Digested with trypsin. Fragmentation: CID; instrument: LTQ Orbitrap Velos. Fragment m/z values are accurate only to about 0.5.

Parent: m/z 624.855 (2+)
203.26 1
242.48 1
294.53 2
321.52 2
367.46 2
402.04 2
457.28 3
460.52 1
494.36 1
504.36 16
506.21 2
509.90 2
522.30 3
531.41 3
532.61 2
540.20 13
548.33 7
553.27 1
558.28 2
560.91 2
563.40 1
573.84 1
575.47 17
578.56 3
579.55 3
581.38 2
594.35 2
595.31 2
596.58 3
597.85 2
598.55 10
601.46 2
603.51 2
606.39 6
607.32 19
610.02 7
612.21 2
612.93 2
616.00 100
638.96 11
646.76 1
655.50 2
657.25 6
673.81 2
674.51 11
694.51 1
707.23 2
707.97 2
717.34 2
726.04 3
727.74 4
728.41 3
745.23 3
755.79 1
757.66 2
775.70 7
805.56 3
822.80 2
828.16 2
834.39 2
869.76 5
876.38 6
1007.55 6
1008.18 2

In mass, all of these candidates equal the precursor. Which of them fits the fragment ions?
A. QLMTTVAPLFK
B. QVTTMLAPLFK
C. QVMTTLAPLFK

QLMTTVAPLFK, option A.

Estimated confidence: 99%
Explained peaks: 457.28: b4-NH3, 504.36: y4, 575.47: y5, 616.00: parent-H2O(2+), 674.51: y6 or b6, 728.41: b7-NH3, 775.70: y7, 1007.55: y9